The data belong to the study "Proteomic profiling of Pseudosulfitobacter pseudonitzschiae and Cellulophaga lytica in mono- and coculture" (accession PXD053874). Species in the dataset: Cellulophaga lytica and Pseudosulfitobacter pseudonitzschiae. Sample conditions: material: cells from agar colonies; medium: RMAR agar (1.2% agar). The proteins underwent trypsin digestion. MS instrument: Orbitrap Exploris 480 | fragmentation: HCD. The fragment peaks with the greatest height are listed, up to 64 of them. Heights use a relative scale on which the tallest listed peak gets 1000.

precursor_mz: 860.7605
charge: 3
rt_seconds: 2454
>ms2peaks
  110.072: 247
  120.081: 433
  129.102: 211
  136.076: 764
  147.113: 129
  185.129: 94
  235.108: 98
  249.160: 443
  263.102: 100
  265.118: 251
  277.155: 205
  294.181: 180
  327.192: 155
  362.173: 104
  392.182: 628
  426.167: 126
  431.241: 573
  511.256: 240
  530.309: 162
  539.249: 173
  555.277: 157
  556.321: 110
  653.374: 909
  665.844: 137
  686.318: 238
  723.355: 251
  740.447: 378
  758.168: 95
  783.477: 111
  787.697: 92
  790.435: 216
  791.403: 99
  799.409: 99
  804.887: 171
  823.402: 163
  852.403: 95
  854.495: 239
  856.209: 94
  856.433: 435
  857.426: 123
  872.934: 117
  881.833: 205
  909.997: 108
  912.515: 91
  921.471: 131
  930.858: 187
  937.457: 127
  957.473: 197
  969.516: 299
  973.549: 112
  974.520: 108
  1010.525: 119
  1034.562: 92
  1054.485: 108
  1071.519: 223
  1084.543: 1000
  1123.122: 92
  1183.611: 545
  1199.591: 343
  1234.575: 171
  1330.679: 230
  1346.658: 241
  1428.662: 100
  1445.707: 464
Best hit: LSIREALEDDGFYNTGIMSYSAK
Conf.: 90%
Elemental formula: C113H174N28O39S
Monoisotopic mass: 2579.2214 Da
Precursor mass error: +14.8 ppm
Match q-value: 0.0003
Matched peaks: 120.081 imm(F); 129.102 y1-H2O; 136.076 imm(Y); 147.113 y1; 555.277 y5; 686.318 y6; 783.477 b7; 799.409 y7; 912.515 b8; 957.473 y9; 1010.525 b9-NH3; 1054.485 y10-NH3; 1071.519 y10; 1199.591 b11; 1234.575 y11; 1346.658 b12